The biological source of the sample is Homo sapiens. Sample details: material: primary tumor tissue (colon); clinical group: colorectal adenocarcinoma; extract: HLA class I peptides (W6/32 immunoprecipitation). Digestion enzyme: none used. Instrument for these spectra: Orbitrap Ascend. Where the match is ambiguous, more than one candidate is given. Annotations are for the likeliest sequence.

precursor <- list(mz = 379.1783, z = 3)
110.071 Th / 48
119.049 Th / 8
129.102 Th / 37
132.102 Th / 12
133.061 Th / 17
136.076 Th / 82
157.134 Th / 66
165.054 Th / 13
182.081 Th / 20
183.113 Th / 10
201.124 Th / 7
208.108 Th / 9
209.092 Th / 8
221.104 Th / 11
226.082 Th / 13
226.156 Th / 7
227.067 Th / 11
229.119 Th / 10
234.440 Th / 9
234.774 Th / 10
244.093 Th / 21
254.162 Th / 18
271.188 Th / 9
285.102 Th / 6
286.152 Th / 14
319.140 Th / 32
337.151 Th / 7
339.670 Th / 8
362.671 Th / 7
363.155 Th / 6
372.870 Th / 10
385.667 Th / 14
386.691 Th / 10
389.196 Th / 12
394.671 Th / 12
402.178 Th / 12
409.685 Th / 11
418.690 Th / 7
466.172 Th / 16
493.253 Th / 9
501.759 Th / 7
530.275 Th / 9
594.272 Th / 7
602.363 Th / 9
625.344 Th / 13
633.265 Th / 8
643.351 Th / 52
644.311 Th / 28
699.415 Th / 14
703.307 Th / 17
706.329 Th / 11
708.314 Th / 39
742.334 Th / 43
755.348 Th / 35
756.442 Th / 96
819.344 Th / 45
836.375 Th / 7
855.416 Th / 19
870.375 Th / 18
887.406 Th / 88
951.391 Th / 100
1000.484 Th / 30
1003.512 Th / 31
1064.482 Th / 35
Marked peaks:
- y7, 951.391
- y7-CH4SO, 887.406
- Imm-Y, 136.076
- a2, 157.134
- Imm-H, 110.071
- y6-NH3, 819.344
- y5, 708.314
- y8, 1064.482
- y2, 319.140
- y8-CH4SO, 1000.484
- y5-CH4SO, 644.311
- y1, 182.081
- y3, 466.172
- y3-CH4SO, 402.178
- y6-CH4SO²⁺, 386.691
- y4-CH4SO, 530.275
- y6²⁺, 418.690
- y6, 836.375
- y4, 594.272
Proposed peptide: ALDQNKM(+15.99)HY (0.99)
Formula: C48H74N14O16S; Theoretical neutral mass: 1134.5128 Da; Precursor mass error: +0.2 ppm; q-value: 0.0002; Protein match: Mast cell carboxypeptidase A (CPA3, P15088); Position in protein: 81-89; Taxon: Homo sapiens